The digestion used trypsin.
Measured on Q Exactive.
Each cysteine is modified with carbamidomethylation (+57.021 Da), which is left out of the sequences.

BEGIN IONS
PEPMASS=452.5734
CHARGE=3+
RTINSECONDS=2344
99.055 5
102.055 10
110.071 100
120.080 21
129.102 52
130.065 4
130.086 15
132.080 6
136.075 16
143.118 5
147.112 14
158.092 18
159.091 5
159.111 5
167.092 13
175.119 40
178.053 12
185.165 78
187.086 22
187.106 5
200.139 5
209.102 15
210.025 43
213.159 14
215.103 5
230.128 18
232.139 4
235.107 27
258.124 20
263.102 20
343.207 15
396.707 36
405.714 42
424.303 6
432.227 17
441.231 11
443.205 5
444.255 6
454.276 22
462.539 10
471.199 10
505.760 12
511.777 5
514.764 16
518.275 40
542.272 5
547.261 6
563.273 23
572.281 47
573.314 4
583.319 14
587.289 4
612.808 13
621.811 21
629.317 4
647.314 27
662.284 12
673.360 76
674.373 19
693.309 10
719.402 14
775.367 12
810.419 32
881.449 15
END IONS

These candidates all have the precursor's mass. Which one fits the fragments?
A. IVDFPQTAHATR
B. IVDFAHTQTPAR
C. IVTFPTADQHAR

B

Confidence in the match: 99%
Explained peaks:
* 175.119 = y1
* 343.207 = y3
* 444.255 = y4
* 673.360 = y6
* 810.419 = y7
* 405.714 = y7^2+
* 881.449 = y8
* 441.231 = y8^2+
* 514.764 = y9^2+
* 572.281 = y10^2+
* 621.811 = y11^2+
* 213.159 = b2
* 158.092 = y1-17
* 396.707 = y7-18^2+
* 432.227 = y8-18^2+
* 505.760 = y9-18^2+
* 563.273 = y10-18^2+
* 612.808 = y11-18^2+
* 547.261 = b10-17^2+
* 185.165 = a2
* 187.106 = VD-28 internal
* 209.102 = AH internal
* 215.103 = VD internal
* 235.107 = DF-28 internal
* 263.102 = DF internal
* 471.199 = DFAH internal
* 110.071 = H immonium
* 120.080 = F immonium